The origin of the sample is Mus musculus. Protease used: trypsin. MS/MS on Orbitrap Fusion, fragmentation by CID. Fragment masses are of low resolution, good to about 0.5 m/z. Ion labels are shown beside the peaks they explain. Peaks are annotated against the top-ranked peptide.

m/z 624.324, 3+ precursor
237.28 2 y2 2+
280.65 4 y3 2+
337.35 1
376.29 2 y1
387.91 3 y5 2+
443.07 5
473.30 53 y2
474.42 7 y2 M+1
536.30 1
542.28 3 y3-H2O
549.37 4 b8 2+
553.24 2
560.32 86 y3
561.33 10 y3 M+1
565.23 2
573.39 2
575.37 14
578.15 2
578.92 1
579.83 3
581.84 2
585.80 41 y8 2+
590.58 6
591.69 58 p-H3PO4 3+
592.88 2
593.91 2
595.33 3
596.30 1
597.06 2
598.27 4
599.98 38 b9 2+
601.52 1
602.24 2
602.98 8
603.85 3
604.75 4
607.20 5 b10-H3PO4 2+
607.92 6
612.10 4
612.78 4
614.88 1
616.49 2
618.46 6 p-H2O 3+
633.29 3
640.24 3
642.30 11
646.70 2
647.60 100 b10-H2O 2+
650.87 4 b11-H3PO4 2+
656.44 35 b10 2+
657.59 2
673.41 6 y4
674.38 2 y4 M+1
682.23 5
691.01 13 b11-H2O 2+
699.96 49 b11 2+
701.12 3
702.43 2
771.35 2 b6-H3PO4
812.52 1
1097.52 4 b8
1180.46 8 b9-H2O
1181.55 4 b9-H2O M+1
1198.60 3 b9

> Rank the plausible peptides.
[TMT6plex]-GSAQES[Phospho]LDTISPK[TMT6plex] (confident, 99%)